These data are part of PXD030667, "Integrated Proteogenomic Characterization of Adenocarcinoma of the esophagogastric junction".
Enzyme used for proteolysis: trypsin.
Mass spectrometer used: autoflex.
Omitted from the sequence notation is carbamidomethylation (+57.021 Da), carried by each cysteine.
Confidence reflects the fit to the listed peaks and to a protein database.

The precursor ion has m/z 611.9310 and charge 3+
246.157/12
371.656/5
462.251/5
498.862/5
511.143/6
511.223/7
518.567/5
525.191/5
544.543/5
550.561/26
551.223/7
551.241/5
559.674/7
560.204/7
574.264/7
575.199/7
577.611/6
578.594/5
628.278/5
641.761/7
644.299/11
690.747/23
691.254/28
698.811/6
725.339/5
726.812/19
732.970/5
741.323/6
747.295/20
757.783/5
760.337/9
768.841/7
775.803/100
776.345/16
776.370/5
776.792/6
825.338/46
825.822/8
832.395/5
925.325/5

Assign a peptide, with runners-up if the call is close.
ALVGICTGHS[+79.9663]NPGEDAR
How sure: high
Competing matches: n/a

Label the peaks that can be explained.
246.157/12 y(2)
371.656/5 ?
462.251/5 ?
498.862/5 ?
511.143/6 ?
511.223/7 y(10)-H3PO4²⁺
518.567/5 ?
525.191/5 ?
544.543/5 ?
550.561/26 y(15)³⁺
551.223/7 ?
551.241/5 ?
559.674/7 ?
560.204/7 y(10)²⁺
574.264/7 ?
575.199/7 ?
577.611/6 ?
578.594/5 ?
628.278/5 ?
641.761/7 y(12)-H3PO4²⁺
644.299/11 y(6)
690.747/23 y(12)²⁺
691.254/28 y(12)²⁺ 13C
698.811/6 ?
725.339/5 ?
726.812/19 y(14)-H3PO4²⁺
732.970/5 ?
741.323/6 y(7)-NH3
747.295/20 y(13)²⁺
757.783/5 ?
760.337/9 ?
768.841/7 ?
775.803/100 y(14)²⁺
776.345/16 y(15)-H3PO4²⁺
776.370/5 ?
776.792/6 ?
825.338/46 y(15)²⁺
825.822/8 ?
832.395/5 ?
925.325/5 y(8)